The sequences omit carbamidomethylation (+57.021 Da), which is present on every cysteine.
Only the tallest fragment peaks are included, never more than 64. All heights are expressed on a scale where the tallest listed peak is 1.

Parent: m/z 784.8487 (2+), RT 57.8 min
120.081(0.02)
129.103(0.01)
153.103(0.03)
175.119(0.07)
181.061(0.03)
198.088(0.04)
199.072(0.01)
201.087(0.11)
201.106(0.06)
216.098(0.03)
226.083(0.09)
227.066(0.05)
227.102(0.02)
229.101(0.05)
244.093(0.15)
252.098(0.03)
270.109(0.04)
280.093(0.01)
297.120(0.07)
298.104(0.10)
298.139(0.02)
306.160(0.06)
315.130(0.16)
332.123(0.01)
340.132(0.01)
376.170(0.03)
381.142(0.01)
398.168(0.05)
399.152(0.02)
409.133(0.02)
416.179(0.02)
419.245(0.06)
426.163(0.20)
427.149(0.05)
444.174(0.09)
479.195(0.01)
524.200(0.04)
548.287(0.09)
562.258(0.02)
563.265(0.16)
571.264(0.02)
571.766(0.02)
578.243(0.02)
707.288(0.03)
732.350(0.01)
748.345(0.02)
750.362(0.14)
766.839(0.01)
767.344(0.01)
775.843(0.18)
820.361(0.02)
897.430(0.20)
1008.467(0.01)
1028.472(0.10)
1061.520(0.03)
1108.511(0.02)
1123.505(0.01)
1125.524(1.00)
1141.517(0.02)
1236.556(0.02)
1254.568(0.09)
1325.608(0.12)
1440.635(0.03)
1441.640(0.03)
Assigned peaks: 175.119 y1 +R | 306.160 y2 +M | 419.245 y3 +I | 548.287 y4 +E | 750.362 y5 +W(+15.99) | 897.430 y6 +F | 1028.472 y7 +M | 1125.524 y8 +P | 563.265 y8(2+) | 1254.568 y9 +E | 1325.608 y10 +A | 1440.635 y11 +D | 244.093 b2 +QD | 315.130 b3 +A | 444.174 b4 +E | 732.350 y5-H2O | 1236.556 y9-H2O | 226.083 b2-H2O | 227.066 b2-NH3 | 297.120 b3-H2O | 298.104 b3-NH3 | 426.163 b4-H2O | 427.149 b4-NH3 | 524.200 b5-NH3 | 216.098 a2 | 416.179 a4 | 775.843 precursor-H2O(2+) | 201.087 int(AE) | 201.106 int(PM-CO) | 227.102 int(EP) | 229.101 int(PM) | 298.139 int(AEP) | 332.123 int(W(+15.99)E) | 376.170 int(PMF) | 479.195 int(FW(+15.99)E) | 578.243 int(PMFW(+15.99)) | 707.288 int(PMFW(+15.99)E) | 120.081 F immonium | 1441.640 y11+i
Rank 1: QDAEPMFW(+15.99)EIMR (fairly confident)
Modified residues: oxidation on W8 | Elemental formula: C69H101N17O21S2 | Precursor error: +1.9 ppm | Matched intensity: 88% | Species: Homo sapiens | Precursor neutral mass: 1567.683 Da

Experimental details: Sample source (organism): Homo sapiens. Protease used: trypsin. The peptide ions were fragmented by HCD.